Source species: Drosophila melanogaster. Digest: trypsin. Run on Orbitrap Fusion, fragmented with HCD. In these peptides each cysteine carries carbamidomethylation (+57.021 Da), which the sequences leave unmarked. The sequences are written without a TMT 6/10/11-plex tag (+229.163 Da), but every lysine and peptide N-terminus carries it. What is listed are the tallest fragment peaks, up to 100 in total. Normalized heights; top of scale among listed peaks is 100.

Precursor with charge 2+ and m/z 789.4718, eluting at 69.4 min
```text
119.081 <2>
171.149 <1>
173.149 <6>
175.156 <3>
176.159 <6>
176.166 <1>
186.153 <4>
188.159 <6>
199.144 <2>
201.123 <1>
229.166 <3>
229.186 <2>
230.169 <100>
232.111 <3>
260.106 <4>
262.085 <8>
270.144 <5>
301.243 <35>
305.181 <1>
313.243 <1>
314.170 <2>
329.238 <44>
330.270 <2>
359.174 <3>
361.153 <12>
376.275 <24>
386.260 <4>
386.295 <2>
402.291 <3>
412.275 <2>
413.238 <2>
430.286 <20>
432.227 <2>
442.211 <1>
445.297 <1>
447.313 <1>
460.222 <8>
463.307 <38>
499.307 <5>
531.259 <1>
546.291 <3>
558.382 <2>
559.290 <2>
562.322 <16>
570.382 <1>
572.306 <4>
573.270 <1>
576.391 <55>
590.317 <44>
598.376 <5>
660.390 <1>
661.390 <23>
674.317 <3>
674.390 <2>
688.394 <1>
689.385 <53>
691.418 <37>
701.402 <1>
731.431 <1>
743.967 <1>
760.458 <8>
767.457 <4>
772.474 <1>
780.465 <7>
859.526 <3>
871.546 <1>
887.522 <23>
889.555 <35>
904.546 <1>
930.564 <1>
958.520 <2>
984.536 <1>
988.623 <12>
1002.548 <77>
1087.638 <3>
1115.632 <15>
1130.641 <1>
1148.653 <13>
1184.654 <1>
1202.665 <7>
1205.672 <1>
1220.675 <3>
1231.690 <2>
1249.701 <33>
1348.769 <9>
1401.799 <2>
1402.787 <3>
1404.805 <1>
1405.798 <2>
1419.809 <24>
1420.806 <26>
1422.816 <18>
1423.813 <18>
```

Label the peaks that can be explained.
{"VV-CO internal": 171.15, "VV internal": 199.14, "IS internal": 201.12, "whole tag": 230.17, "CV-CO internal": 232.11, "CV internal": 260.11, "TC internal": 262.09, "a1": 301.24, "VVD internal": 314.17, "b1": 329.24, "CVV internal": 359.17, "TCV internal": 361.15, "y1": 376.28, "a2": 402.29, "b2-H2O": 412.28, "VVVD internal": 413.24, "b2": 430.29, "y2-H2O": 445.30, "TCVV internal": 460.22, "y2": 463.31, "y3-H2O": 558.38, "a3": 562.32, "b3-H2O": 572.31, "y3": 576.39, "b3": 590.32, "a4": 661.39, "y4-NH3": 674.39, "b4": 689.39, "y4": 691.42, "y5-H2O": 772.47, "prec-H2O(2+)": 780.47, "a6": 859.53, "y6-H2O": 871.55, "b6": 887.52, "y6": 889.56, "b7-H2O": 984.54, "y7": 988.62, "b7": 1002.55, "a8": 1087.64, "b8": 1115.63, "y8-H2O": 1130.64, "y8": 1148.65, "b9-H2O": 1184.65, "b9": 1202.67, "y9-H2O": 1231.69, "y9": 1249.70}

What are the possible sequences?
VTCVVVDISK 0.99

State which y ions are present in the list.
y1, y2, y3, y4, y6, y7, y8 and y9.

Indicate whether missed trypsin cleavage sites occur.
The peptide contains none.

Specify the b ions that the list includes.
b1, b2, b3, b4, b6, b7, b8 and b9.